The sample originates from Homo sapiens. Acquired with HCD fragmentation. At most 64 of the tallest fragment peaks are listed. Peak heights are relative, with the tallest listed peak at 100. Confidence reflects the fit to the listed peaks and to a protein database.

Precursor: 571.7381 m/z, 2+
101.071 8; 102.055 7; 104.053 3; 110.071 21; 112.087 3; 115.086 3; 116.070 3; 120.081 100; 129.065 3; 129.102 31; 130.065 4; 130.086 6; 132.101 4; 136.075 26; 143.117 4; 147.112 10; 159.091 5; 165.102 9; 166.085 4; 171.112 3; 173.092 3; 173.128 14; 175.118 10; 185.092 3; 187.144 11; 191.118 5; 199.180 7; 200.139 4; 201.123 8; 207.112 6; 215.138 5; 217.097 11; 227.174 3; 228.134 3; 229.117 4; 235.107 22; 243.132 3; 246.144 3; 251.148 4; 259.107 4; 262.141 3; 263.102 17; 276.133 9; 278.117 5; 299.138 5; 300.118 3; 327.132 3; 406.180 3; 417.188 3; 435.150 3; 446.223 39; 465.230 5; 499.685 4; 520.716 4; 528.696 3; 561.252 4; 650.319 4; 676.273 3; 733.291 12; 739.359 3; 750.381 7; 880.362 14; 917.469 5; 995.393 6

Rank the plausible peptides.
FDFGDDPSDK (confidence 0.99)

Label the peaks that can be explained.
120.081 is F immonium, 129.102 is y1-H2O+, 130.086 is y1-NH3+, 147.112 is y1+, 185.092 is int PS, 235.107 is a2+, 262.141 is y2+, 263.102 is b2+, 300.118 is int DPS, 435.150 is int DFGD, 446.223 is y4+, 561.252 is y5+, 676.273 is y6+, 733.291 is y7+, 880.362 is y8+, 995.393 is y9+

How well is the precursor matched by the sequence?
The error is +4.6 ppm, given a calculated m/z of 571.7355.